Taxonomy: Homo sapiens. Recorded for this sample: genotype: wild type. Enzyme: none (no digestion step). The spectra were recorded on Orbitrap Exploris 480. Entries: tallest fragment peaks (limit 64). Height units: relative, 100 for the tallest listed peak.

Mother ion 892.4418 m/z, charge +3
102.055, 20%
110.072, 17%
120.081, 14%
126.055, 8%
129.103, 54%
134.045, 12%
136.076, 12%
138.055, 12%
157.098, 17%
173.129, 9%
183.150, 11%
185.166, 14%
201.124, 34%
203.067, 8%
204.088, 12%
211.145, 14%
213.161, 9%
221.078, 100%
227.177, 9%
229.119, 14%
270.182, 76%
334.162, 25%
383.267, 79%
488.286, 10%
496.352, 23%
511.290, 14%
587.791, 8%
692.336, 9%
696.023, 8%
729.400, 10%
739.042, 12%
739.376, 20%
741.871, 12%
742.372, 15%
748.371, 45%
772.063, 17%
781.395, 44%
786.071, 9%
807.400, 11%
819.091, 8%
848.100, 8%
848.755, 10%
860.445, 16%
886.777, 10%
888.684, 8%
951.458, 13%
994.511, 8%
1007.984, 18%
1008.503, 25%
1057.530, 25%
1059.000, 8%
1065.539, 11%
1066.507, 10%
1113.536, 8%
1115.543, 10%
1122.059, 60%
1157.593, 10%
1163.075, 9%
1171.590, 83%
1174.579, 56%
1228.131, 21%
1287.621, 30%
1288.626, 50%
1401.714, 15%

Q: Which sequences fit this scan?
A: {"LPVNSPMNKGDTEVMKC(+57.02)IVEVISD": "99%"}

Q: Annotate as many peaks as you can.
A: 134.05 (y1), 221.08 (y2), 334.16 (y3), 211.15 (b2), 511.29 (b5), 739.38 (b7), 692.34 (b13²⁺), 741.87 (b14²⁺), 951.46 (b17²⁺), 1057.53 (b19²⁺), 1122.06 (b20²⁺), 1171.59 (b21²⁺), 1228.13 (b22²⁺), 203.07 (y2-H2O), 1113.54 (b20-NH3²⁺), 1163.08 (b21-NH3²⁺), 183.15 (a2), 886.78 (parent-NH3³⁺), 102.06 (imm E), 742.37 (b14²⁺ M+1)

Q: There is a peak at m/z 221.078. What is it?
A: That's y2 at m/z 221.078, in other words the last 2 residues (SD), charge 1+.

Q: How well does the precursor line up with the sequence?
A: The m/z calculates to 892.4411, so the error is +0.7 ppm.

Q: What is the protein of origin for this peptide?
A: Chromogranin-A (CHGA, P10645), residues 19 to 42.